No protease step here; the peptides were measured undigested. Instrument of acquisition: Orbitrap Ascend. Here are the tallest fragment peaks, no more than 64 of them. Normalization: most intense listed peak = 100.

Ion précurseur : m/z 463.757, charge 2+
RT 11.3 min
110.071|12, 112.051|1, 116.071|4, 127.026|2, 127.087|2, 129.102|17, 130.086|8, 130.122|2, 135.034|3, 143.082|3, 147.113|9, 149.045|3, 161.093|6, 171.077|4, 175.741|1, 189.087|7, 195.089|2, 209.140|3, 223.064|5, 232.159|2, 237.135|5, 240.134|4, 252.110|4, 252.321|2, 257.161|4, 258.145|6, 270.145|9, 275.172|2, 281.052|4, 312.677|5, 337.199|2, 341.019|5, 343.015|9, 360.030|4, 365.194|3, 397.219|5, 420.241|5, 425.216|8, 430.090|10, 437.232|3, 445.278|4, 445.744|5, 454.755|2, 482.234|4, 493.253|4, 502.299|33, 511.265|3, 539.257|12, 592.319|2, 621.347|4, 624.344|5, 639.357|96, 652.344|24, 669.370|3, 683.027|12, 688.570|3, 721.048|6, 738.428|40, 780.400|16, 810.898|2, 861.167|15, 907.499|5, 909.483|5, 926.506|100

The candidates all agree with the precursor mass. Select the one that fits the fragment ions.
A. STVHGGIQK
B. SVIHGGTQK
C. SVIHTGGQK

Choose A, STVHGGIQK. How many b and y ions match? 13 for A, 5 for B and 5 for C.

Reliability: 0.99
Fragment assignments:
110.071  imm H
129.102  y1-H2O
130.086  y1-NH3
147.113  y1
161.093  a2
171.077  b2-H2O
189.087  b2
195.089  HG internal
209.140  VH-CO internal
237.135  VH internal
252.110  HGG internal
257.161  y2-H2O
258.145  y2-NH3
270.145  b3-H2O
275.172  y2
365.194  HGGI internal
397.219  a4
420.241  y8 2+
425.216  b4
445.278  y4
454.755  p-H2O 2+
482.234  b5
502.299  y5
511.265  a6
539.257  b6
624.344  a7
639.357  y6
652.344  b7
738.428  y7
780.400  b8
926.506  p